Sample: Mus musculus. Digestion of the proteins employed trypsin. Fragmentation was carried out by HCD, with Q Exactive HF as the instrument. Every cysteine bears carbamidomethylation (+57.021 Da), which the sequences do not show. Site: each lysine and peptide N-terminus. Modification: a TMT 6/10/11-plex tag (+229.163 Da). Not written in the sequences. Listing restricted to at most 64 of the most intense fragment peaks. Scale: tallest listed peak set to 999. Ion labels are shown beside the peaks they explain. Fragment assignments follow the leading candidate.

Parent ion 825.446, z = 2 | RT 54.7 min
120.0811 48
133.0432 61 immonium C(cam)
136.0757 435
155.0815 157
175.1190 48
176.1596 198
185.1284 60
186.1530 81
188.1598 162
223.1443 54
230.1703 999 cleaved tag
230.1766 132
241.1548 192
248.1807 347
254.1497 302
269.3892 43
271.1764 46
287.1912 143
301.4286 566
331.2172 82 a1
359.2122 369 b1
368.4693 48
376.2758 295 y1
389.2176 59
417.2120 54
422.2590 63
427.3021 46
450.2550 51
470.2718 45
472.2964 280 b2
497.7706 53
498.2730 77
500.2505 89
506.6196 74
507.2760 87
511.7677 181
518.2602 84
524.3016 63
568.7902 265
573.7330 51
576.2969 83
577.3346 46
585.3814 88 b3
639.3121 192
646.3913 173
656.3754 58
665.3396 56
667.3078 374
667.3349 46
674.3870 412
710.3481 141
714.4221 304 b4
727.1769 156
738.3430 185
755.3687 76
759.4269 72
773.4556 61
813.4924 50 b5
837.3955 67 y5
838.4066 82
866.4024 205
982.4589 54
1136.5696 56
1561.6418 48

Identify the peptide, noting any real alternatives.
ELIEVGCEDK
Reliability: 0.98

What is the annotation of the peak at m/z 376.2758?
The ion y1 gives the peak at m/z 376.2758; it corresponds to the last residue (K), charge 1+.